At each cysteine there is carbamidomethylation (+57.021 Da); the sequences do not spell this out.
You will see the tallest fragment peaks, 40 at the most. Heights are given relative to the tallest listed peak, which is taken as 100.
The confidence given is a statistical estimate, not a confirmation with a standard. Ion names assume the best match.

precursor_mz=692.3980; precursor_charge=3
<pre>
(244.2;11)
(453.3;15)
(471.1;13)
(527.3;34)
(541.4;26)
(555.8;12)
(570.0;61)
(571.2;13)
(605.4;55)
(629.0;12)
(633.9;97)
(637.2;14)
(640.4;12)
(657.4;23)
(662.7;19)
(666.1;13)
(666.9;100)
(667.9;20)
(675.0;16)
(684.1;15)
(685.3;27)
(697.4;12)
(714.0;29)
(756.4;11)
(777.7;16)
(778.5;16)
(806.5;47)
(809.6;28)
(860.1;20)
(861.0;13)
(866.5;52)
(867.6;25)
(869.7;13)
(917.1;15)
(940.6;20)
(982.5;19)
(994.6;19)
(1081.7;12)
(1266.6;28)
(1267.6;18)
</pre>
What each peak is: 244.2 y2 +PK | 809.6 y7 | 866.5 y8 +G | 994.6 y10 +GA | 471.1 b6 | 685.3 b8 +VD | 756.4 b9 +A | 982.5 b11 +II | 1081.7 b12 +V | 541.4 b12^2+ | 570.0 b13^2+ +G | 605.4 b14^2+ +A | 1266.6 b15 +G | 633.9 b15^2+ | 860.1 b19^2+ | 453.3 b6-H2O | 867.6 y8 13C | 1267.6 b15 13C
Proposed peptides:
#1 AAADAAVDAIIVGAGLPLELPK [90%]
Modifications: none | Chemical formula: C94H159N23O29 | Precursor mass error: +2.3 ppm | Intensity explained: 53% | Measured neutral mass: 2074.172 Da | Order not shown by the fragments: A1-A6, V7-D8, L16-E19, P21-K22

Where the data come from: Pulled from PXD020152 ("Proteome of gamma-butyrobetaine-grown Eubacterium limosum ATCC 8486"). The sample is from Eubacterium limosum. Conditions of this sample: strain: ATCC 8486; genome: CP019962.1; material: cells; treatment: gamma-butyrobetaine as growth substrate; dose: 50 mM; medium: defined anaerobic low salt medium. Proteins were cut into peptides with trypsin. The instrument used was Orbitrap Fusion. MS2 resolution: low (0.5 m/z tolerance).